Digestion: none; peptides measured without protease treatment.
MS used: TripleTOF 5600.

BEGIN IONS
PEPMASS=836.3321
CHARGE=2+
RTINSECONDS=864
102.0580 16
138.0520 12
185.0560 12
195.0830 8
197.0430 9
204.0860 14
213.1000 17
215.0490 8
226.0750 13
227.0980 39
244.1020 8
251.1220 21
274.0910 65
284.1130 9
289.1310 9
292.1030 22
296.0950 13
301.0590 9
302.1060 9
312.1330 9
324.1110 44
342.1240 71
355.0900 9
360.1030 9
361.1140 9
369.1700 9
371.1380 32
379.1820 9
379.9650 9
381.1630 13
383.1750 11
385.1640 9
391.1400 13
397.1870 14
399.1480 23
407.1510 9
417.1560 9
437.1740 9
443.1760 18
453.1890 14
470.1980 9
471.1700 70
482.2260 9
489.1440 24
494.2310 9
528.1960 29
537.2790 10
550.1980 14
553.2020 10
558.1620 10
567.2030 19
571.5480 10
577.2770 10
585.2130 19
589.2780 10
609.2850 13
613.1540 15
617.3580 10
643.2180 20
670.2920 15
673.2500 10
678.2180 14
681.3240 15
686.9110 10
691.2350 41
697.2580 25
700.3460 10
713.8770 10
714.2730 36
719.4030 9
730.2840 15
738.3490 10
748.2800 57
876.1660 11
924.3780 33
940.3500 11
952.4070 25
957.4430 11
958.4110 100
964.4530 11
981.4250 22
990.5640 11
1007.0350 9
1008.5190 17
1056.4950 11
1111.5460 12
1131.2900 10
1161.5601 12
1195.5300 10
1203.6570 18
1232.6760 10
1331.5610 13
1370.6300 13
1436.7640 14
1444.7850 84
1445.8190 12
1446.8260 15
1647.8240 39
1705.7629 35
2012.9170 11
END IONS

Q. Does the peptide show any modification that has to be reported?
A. No.

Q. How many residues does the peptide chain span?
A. The peptide is 15 residues long.

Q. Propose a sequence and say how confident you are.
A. ENPEDEPLGPEDEDS
Assignment confidence: high

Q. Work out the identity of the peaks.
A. 691.2350 y6+, 748.2800 y7+, 958.4110 y9+, 1331.5610 y12+, 244.1020 b2+, 470.1980 b4+, 585.2130 b5+, 714.2730 b6+, 924.3780 b8+, 981.4250 b9+, 673.2500 y6-H2O+, 730.2840 y7-H2O+, 226.0750 b2-H2O+, 324.1110 b3-NH3+, 567.2030 b5-H2O+, 697.2580 b6-NH3+, 102.0580 a1+, 681.3240 int. PEDEPL